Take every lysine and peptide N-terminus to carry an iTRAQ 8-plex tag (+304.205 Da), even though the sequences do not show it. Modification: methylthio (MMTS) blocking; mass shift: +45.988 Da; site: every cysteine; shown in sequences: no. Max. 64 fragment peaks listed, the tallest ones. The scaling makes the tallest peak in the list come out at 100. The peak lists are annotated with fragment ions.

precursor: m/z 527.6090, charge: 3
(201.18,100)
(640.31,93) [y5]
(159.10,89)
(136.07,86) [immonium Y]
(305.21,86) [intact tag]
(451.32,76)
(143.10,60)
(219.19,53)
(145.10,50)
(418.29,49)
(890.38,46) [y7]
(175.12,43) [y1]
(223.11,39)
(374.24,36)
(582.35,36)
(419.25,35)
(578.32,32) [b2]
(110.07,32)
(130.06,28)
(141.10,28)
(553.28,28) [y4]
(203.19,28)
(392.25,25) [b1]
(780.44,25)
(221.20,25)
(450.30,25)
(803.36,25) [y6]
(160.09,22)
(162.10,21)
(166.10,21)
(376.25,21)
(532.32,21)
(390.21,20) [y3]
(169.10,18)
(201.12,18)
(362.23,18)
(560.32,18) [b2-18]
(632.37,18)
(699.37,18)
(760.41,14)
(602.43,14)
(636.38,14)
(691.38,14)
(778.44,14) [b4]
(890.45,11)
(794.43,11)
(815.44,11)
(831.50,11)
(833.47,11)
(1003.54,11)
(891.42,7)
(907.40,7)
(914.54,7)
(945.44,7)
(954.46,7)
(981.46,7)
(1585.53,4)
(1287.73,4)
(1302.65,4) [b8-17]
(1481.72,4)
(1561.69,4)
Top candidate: SWLSYSYQSR (strong, 90%)
Modifications: only the fixed ones
Explained intensity: 30%
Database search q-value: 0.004
Taxon: Homo sapiens
Precursor neutral mass: 1579.805 Da

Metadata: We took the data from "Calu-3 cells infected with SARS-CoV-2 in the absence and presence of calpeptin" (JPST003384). The sample is from Homo sapiens. Sample conditions: strain: Calu-3; material: cells. Proteolysis was carried out with trypsin. The instrument in this experiment was TripleTOF 5600.